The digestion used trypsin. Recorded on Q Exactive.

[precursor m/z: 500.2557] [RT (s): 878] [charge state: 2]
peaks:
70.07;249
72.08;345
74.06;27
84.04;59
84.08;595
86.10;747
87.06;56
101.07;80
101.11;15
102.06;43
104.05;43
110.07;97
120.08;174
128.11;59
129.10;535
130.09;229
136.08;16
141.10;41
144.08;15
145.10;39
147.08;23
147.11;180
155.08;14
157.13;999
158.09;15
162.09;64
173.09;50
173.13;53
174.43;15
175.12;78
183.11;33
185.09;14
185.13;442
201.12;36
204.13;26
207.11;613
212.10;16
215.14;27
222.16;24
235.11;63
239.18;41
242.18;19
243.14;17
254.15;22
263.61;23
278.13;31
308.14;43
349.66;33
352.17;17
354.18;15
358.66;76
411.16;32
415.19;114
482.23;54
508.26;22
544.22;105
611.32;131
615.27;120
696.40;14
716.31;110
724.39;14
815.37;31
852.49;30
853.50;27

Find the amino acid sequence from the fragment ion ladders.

Precursor record: m/z 500.2557 | charge 2+ | neutral mass 998.497 Da.

y ions read from the C-terminal end; the starting point is water plus a proton (19.018):
y1 175.12: +156.10 = R
y2 278.13: +103.01 = C
y3 415.19: +137.06 = H
y4 544.22: +129.03 = E
y5 615.27: +71.05 = A
y6 716.31: +101.04 = T
y7 815.37: +99.06 = V
Subtracting the last y ion from MH+: 184.13 = a gap that could be A + L/I

The steps fix (184.13 Da)VTAEHCR, where a mass stands for residues that they leave open.

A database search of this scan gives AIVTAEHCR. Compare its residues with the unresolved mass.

- AI: calculated 184.121, observed 184.13
Total: 998.497 Da calculated, 998.497 Da from the precursor.

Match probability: 0.99
Peak identities: 72.08 immonium V, 74.06 immonium T, 84.04 immonium E-H2O, 86.10 immonium L/I, 102.06 immonium E, 110.07 immonium H, 145.10 internal TA-CO, 155.08 internal TA-H2O, 157.13 a2+, 158.09 y1-NH3+, 173.09 internal TA, 173.13 internal VT-CO, 175.12 y1+, 183.11 internal VT-H2O, 185.13 b2+, 201.12 internal VT, 263.61 y4-H2O++, 278.13 y2+, 308.14 y5++, 349.66 y6-H2O++, 358.66 y6++, 415.19 y3+, 544.22 y4+, 615.27 y5+, 716.31 y6+, 815.37 y7+